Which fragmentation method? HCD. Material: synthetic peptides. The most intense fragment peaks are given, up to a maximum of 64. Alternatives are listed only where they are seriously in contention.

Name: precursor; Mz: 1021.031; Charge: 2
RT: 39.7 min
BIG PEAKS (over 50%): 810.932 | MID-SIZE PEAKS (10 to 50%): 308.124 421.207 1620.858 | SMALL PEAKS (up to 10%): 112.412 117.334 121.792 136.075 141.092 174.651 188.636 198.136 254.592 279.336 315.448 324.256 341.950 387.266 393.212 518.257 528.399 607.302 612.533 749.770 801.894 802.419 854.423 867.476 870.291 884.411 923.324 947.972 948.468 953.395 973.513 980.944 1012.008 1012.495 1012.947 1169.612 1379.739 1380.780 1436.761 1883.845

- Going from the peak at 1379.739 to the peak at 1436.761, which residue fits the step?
  Taking the difference yields 57.022, in agreement with glycine (G), residue mass 57.021.

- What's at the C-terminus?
  Lysine, written K.

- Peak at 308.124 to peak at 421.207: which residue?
  A difference of 113.083 is observed; it matches leucine or isoleucine (L/I), residue mass 113.084.

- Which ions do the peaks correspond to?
  136.08 Y immonium
308.12 b3
393.21 a4
421.21 b4
518.26 b5
802.42 y15-17^2
810.93 y15^2
854.42 y7
867.48 y16^2
947.97 b18^2
948.47 b18^2 M+1
973.51 b10
1169.61 y10
1379.74 y12
1436.76 y13
1620.86 y15

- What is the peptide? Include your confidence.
  * SGYIPSGPITTIHENEVVK - confident